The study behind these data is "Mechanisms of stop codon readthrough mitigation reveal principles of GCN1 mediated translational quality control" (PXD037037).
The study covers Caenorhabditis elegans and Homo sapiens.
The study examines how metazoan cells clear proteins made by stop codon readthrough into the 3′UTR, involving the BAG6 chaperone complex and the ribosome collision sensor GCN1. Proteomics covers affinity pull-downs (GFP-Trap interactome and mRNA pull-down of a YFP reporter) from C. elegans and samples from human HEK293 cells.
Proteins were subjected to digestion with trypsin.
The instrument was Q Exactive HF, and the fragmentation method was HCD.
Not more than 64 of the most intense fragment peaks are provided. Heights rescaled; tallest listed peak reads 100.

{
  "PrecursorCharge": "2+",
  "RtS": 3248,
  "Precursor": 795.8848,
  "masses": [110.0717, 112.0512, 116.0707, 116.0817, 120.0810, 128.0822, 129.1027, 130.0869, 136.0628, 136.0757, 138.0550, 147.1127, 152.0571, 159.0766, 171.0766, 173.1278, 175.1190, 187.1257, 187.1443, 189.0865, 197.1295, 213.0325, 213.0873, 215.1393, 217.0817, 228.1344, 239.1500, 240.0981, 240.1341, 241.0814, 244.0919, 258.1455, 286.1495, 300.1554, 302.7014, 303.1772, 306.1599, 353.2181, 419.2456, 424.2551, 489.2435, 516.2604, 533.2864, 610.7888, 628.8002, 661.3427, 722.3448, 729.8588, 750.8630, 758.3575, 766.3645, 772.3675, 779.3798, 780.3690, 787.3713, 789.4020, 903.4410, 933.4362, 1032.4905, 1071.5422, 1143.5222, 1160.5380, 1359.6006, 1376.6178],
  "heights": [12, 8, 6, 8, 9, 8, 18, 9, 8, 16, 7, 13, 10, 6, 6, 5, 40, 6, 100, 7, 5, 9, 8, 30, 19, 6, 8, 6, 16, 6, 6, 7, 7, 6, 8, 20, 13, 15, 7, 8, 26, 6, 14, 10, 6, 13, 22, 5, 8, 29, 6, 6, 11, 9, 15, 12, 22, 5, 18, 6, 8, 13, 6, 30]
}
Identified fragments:
| m/z | ion |
|---|---|
| 175.1190 | y1 |
| 306.1599 | y2 |
| 419.2456 | y3 |
| 533.2864 | y4 |
| 661.3427 | y5 |
| 789.4020 | y6 |
| 903.4410 | y7 |
| 1032.4905 | y8 |
| 1160.5380 | y9 |
| 1376.6178 | y11 |
| 215.1393 | b2 |
| 516.2604 | y4-17 |
| 772.3675 | y6-17 |
| 1143.5222 | y9-17 |
| 1359.6006 | y11-17 |
| 197.1295 | b2-18 |
| 187.1443 | a2 |
| 787.3713 | precursor-17^2 |
| 189.0865 | internal-SE-28 |
| 217.0817 | internal-SE |
| 228.1344 | internal-NL |
| 244.0919 | internal-EN |
Potential peptides:
1) TISEQENQQNLMR, very strong
Modified residues: none
Chemical formula: C63H107N21O25S
Calculated mass: 1589.7468 Da
Mass error: +5.2 ppm
Share of listed intensity explained: 48%
Bonds covered: 10 of 12
Protein match: Alpha-catenin-like protein hmp-1 (hmp-1, P90947)
Position in protein: 668-680
Taxon: Caenorhabditis elegans
Precursor neutral mass: 1589.755 Da